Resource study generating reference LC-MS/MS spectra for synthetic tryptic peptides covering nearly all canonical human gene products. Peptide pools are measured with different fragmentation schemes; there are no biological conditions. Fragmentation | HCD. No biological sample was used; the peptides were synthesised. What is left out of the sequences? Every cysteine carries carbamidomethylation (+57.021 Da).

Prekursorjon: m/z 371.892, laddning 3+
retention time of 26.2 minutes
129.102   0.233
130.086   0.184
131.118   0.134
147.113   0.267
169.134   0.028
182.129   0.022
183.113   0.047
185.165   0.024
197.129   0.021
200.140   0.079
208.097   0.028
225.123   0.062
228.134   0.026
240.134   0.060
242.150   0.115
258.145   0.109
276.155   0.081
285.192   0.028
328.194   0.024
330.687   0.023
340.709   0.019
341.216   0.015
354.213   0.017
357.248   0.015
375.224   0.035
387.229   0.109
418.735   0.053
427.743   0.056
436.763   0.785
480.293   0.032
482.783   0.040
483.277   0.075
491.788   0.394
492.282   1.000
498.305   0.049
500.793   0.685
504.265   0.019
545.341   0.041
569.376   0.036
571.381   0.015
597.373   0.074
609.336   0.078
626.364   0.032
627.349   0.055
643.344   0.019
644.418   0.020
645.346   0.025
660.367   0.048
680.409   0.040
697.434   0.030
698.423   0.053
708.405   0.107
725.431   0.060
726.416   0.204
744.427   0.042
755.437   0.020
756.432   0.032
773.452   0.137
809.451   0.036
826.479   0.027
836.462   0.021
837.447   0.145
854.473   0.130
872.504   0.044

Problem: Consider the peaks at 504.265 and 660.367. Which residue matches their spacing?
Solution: The gap comes to 156.102. The residue that fits is arginine (R), residue mass 156.101.

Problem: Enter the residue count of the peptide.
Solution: Residue count: 9.

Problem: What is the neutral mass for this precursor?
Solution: First m/z − 1.00728, then × 3: 1112.654 Da.

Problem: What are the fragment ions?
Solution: y1-H2O 129.102, y1-NH3 130.086, y1 147.113, QV-CO internal 200.140, b2-NH3 225.123, QV internal 228.134, b2 242.150, y2-H2O 258.145, y2 276.155, y5++ 330.687, b3 341.216, y3 375.224, y6++ 387.229, y7++ 436.763, y8-H2O++ 491.788, y8-NH3++ 492.282, VLRE internal 498.305, y8++ 500.793, y4 504.265, y5-NH3 643.344, y5 660.367, y6-H2O 755.437, y6-NH3 756.432, y6 773.452

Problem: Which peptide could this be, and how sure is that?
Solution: IQVLREVEK - near certain, 99%